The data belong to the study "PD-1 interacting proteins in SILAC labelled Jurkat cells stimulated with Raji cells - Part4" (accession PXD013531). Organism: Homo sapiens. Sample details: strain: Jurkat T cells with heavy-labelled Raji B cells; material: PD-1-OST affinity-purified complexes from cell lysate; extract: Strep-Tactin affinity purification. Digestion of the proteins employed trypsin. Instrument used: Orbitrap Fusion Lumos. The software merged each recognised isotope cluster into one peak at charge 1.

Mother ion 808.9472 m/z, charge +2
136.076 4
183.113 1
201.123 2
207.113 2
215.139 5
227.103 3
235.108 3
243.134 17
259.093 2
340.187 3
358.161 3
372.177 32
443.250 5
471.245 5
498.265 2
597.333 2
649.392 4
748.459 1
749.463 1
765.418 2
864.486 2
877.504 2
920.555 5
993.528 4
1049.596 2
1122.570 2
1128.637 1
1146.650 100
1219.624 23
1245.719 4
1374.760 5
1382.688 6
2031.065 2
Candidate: IEEVPELPLVVEDK[+8.0142]
Certainty: 99%
Runners-up: nothing close
Formula: C67[13C]6H121N13[15N]2O25
Calculated monoisotopic mass: 1615.8800 Da
Precursor error: -0.1 ppm
Share of listed intensity explained: 78%
Protein: Large ribosomal subunit protein uL4 (RPL4, P36578)
Precursor neutral mass: 1615.880 Da
Order not fixed by the main ion series: I1-E2, L7-L9, V11-K14
Marked peaks: 1146.650 = y10, 372.177 = b3, 243.134 = b2, 471.245 = b4, 215.139 = a2, 1374.760 = y12, 443.250 = a4, 920.555 = y8, 1245.719 = y11, 649.392 = internal PELPLV, 358.161 = internal EEV, 340.187 = internal PEL, 227.103 = internal PE, 1049.596 = y9, 259.093 = internal EE, 597.333 = y5, 498.265 = y4, 1128.637 = y10-H2O